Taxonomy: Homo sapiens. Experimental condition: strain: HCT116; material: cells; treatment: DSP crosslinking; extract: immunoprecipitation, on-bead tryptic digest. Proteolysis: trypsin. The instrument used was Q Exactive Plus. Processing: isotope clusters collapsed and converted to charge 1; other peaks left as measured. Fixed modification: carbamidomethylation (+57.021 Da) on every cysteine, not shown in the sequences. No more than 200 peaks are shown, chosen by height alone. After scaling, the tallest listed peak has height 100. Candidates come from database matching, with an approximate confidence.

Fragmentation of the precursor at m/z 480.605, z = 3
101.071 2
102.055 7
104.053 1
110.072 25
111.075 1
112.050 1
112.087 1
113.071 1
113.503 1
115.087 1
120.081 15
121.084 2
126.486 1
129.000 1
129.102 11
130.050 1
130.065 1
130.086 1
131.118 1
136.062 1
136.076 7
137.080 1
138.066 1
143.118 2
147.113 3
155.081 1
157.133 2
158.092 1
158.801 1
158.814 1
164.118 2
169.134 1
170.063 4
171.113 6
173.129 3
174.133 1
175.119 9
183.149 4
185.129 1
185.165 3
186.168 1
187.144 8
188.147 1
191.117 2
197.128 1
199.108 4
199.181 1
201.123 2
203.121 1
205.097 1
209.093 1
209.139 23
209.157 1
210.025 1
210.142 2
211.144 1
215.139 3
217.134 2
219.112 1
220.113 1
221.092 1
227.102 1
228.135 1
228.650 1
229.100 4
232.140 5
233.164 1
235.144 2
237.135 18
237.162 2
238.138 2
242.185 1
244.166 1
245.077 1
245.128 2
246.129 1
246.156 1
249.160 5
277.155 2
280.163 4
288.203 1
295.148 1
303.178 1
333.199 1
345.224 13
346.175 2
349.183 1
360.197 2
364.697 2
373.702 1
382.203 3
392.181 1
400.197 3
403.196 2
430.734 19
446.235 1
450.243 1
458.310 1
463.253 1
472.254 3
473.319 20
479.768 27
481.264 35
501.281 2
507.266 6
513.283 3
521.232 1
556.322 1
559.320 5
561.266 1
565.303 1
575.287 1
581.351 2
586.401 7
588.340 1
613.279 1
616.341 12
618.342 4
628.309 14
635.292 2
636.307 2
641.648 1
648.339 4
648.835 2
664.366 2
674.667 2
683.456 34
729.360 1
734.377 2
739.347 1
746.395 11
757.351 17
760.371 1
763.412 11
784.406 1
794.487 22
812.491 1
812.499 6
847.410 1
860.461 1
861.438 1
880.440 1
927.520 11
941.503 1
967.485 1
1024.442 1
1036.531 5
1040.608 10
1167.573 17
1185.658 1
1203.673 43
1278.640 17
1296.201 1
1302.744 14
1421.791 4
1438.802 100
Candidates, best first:
- HVYLDEPIKIGR	99%
Modifications: none; Elemental formula: C66H106N18O18; Bond coverage: 11 of 11; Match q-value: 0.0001; Protein: Sarcolemmal membrane-associated protein (SLMAP, Q14BN4); Species: Homo sapiens; Neutral mass: 1438.793 Da; Residues whose order the peaks leave open: none
Annotation: E immonium (102.055), H immonium (110.072), H immonium isotope (111.075), R-NH3 immonium (112.087), Y immonium (136.076), Y immonium isotope (137.080), IG-CO internal (143.118), y1-NH3 (158.092), IG internal (171.113), y1 (175.119), PI-CO internal (183.149), EP-CO internal (199.108), EP-H2O internal (209.093), a2 (209.139), a2 isotope (210.142), PI internal (211.144), EP internal (227.102), y4-NH3^2 (228.650), y2 (232.140), b2 (237.135), y4^2 (237.162), b2 isotope (238.138), IK internal (242.185), DE internal (245.077), YL-CO internal (249.160), YL internal (277.155), y3 (345.224), YLD internal (392.181), b3 (400.197), y4 (473.319), b4 (513.283), y5 (586.401), b5 (628.309), y6 (683.456), a6 (729.360), b6-H2O (739.347), b6 (757.351), y7-H2O (794.487), y7 (812.499), y8 (927.520), b8 (967.485), y9 (1040.608), y10-H2O (1185.658), y10 (1203.673), y11 (1302.744)